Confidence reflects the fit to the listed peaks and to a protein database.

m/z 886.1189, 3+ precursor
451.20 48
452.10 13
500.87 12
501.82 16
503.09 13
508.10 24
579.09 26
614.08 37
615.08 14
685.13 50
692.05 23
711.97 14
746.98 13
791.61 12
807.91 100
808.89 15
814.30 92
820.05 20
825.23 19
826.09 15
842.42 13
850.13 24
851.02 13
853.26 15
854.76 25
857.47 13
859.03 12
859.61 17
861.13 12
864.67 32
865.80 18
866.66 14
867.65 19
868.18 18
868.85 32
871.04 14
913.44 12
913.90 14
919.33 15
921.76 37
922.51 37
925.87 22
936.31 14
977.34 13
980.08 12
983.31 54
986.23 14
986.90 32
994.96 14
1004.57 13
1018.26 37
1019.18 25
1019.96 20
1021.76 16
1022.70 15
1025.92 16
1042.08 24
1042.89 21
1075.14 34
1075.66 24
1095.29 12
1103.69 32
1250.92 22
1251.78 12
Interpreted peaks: y1 (451.20) | y2 (614.08) | y3 (685.13) | y4 (814.30) | y10²⁺ (791.61) | y11²⁺ (820.05) | b2 (503.09) | b6 (919.33) | b7 (1018.26) | b8 (1075.14) | b12²⁺ (807.91) | b14²⁺ (921.76) | b15²⁺ (986.90) | b16²⁺ (1021.76) | b17²⁺ (1103.69) | b15-H2O²⁺ or y14²⁺ (977.34) | y1+i (452.10) | y2+i (615.08) | b7+i (1019.18)
Top candidate: [+304.2071]-VVSNQSVGYDNFDIEAM[+31.9898]K[+304.2071] (90%)
Modifications: a TMTpro tag on the N-terminus, dioxidation on M17 and a TMTpro tag on K18 | Elemental formula: C103[13C]14H184N24[15N]4O39S | Theoretical neutral mass: 2655.3347 Da | Explained intensity: 43% | Backbone bonds with an ion: 9 of 17 | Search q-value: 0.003

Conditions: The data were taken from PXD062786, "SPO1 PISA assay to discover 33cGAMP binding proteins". The sample derives from Bacillus phage SPO1. The study asks which proteins in Bacillus phage SPO1-infected cell lysate bind the bacterial immune signal 3′3′-cGAMP, as part of discovering the anti-CBASS protein Acb4. Lysates were incubated with buffer, 3′3′-cGAMP or 3′3′-cGG, heated across a temperature gradient, and the soluble proteins were compared by TMT-multiplexed proteome integral solubility alteration (PISA) proteomics. Conditions of this sample: material: phage-infected cell lysate; extract: soluble protein after heat treatment (PISA); multiplexed conditions: buffer control, 3′3′-cGAMP 200 µM, 3′3′-cGG 200 µM; heat gradient 48–58 °C. Digestion protease: trypsin. The fragmentation method was CID, and the measurements were made on Orbitrap Eclipse. Fragment tolerance: 0.5 m/z.